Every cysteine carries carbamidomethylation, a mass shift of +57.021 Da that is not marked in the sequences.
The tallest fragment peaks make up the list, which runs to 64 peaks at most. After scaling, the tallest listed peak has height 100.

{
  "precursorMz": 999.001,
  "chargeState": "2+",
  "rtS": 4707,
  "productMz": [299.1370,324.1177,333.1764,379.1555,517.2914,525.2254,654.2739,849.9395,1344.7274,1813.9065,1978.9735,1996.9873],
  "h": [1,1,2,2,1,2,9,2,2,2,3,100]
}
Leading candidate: SPNPEEPEALTMALALADK (fairly confident)
Elemental formula: C86H141N21O31S
Explained intensity: 94%
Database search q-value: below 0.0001
Measured neutral mass: 1995.987 Da
Peak labels: y3 +ADK at 333.1764, y5 +AL at 517.2914, y16++ at 849.9395, b3 +SPN at 299.1370, b5 +PE at 525.2254, b6 +E at 654.2739, b4-NH3 at 379.1555, precursor at 1996.9873

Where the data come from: The sample was taken from Flavobacterium johnsoniae. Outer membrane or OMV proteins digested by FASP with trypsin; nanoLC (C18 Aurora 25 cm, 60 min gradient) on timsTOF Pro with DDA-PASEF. Sample details: medium: CYE medium. Protein digestion was performed with trypsin. Mass spectrometer used: timsTOF Pro.